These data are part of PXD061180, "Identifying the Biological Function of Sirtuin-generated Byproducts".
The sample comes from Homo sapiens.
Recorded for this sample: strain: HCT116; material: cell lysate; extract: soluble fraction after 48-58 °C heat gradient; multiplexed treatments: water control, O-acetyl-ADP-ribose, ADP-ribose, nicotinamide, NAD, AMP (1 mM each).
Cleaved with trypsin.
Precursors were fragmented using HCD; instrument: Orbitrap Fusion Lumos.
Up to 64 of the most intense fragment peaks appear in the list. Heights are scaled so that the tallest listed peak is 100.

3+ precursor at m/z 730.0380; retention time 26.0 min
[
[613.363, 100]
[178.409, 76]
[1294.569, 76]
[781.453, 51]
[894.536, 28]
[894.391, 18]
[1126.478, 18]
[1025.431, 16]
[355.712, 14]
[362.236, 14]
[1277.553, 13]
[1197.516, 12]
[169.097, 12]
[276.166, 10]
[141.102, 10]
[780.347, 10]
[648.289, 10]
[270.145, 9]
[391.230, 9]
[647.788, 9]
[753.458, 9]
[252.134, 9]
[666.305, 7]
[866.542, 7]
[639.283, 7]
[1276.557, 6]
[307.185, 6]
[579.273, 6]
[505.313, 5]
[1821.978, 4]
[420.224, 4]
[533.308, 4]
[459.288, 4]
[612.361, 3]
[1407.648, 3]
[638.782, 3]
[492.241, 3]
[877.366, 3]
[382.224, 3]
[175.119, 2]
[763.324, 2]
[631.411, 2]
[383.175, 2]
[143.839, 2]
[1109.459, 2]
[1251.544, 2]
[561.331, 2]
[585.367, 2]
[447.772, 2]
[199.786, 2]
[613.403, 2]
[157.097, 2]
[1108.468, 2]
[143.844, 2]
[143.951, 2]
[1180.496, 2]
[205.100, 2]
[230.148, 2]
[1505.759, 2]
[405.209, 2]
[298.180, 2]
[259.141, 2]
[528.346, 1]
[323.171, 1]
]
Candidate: [+304.2071]-GPPGPALPATMNNSSSETR
Reliability: secure, 99%
Molecular formula: C85[13C]7H151N25[15N]2O32S | Monoisotopic mass: 2187.0915 Da | Matched intensity: 76% | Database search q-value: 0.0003 | Protein match: Condensin complex subunit 2 (NCAPH, Q15003) | Taxon: Homo sapiens | Stretches of unproven order: P3-G4, P5-A6
Interpreted peaks:
141.102 → PA-CO internal
169.097 → PA internal
175.119 → y1
252.134 → PPG internal
259.141 → y2-NH3
270.145 → PAT internal
276.166 → y2
323.171 → PGPA internal
362.236 → b1
405.209 → y3
420.224 → PPGPA internal
459.288 → b2
492.241 → y4
528.346 → a3
533.308 → PPGPAL internal
579.273 → y5
585.367 → a4
613.363 → b4
638.782 → y12-H2O^2
647.788 → y12^2
648.289 → y6-H2O
666.305 → y6
753.458 → a6
763.324 → y7-NH3
780.347 → y7
781.453 → b6
866.542 → a7
877.366 → y8-NH3
894.391 → y8
894.536 → b7
1025.431 → y9
1108.468 → y10-H2O
1109.459 → y10-NH3
1126.478 → y10
1180.496 → y11-NH3
1197.516 → y11
1276.557 → y12-H2O
1277.553 → y12-NH3
1294.569 → y12
1407.648 → y13